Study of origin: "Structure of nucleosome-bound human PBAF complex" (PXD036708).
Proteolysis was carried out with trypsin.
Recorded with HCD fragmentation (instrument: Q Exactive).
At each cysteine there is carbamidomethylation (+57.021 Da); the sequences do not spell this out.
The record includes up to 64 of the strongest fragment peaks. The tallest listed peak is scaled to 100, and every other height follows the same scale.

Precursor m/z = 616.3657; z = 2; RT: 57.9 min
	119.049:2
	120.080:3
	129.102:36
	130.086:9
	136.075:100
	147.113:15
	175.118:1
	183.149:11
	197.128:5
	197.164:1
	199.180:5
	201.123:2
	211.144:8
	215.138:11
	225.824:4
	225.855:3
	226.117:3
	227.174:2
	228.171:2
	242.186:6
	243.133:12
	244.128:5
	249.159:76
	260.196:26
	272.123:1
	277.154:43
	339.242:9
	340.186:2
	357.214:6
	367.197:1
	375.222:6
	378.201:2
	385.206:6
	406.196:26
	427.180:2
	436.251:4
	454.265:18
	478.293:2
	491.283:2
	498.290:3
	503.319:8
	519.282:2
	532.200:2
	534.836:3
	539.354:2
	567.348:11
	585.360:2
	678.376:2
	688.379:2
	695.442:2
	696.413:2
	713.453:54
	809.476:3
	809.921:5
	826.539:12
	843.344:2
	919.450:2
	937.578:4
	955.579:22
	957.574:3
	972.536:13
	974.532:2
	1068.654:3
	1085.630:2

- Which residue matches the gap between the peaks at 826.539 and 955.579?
  Between the peaks lies a gap of 129.040, matching glutamate (E), for which the residue mass is 129.043.

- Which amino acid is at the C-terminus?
  Lysine (K)

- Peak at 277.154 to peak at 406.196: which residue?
  Measured gap 129.042 versus residue mass 129.043: a match to glutamate (E).

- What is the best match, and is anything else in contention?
  YLEIPLKDLK (near certain, 99%)

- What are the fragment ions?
    129.102 y1-H2O
  130.086 y1-NH3
  136.075 imm Y
  147.113 y1
  183.149 int(IP-CO)
  211.144 int(IP)
  215.138 int(LE-CO)
  242.186 y2-H2O
  243.133 int(LE)
  244.128 int(KD)
  249.159 a2
  260.196 y2
  277.154 b2
  340.186 int(EIP)
  357.214 y3-H2O
  375.222 y3
  378.201 a3
  406.196 b3
  454.265 int(PLKD)
  478.293 y8++
  491.283 a4
  503.319 y4
  519.282 b4
  534.836 y9++
  567.348 int(PLKDL)
  695.442 y6-H2O
  713.453 y6
  826.539 y7
  955.579 y8
  972.536 b8
  1068.654 y9
  1085.630 b9

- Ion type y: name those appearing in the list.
  y1, y2, y3, y4, y6, y7, y8 and y9.

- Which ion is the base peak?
  Ion: imm Y. m/z: 136.075. Corresponds to the immonium ion of tyrosine.

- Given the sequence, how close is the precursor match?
  The calculated m/z is 616.3685, so the error is -4.5 ppm.